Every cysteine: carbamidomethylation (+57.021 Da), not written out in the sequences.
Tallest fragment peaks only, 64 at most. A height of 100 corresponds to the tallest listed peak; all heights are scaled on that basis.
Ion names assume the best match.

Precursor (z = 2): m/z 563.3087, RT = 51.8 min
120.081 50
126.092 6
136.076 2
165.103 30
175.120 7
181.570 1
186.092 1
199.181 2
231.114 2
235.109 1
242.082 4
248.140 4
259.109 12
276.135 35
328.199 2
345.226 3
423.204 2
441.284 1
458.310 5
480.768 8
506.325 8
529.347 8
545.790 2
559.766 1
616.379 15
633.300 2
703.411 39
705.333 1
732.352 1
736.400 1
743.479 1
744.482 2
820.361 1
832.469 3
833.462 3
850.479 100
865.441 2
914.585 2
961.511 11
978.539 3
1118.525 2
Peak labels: y1 (175.120), y2 (345.226), y3 (458.310), y4 (529.347), y5 (616.379), y6 (703.411), y7 (850.479), y8 (978.539), b2 (276.135), b3 (423.204), y2-NH3 (328.199), y3-NH3 (441.284), y7-H2O (832.469), y7-NH3 (833.462), y8-NH3 (961.511), y8-H2O²⁺ (480.768), b2-NH3 (259.109), a2 (248.140), internal FS (235.109), Imm-F (120.081), Imm-K(ac)-NH3 (126.092)
Candidate sequences:
- FQFSSALK[Acetyl]R (prob. 0.99)
Modified residues: acetylation on K8; Chemical formula: C52H80N14O14; Precursor error: +4.4 ppm; Explained intensity: 82%; Protein match: Endoplasmic reticulum transmembrane helix translocase (SPF1, P39986); Protein positions: 580-588; Species: Saccharomyces cerevisiae; Observed mass: 1124.603 Da; Stretches of unproven order: none

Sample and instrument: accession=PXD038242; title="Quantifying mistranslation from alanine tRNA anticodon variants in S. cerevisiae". Taxonomy: Saccharomyces cerevisiae. Sample details: material: cells; medium: medium lacking leucine and uracil. The peptides come from proteins digested with trypsin. Fragment spectra were generated by HCD and measured on Orbitrap Eclipse.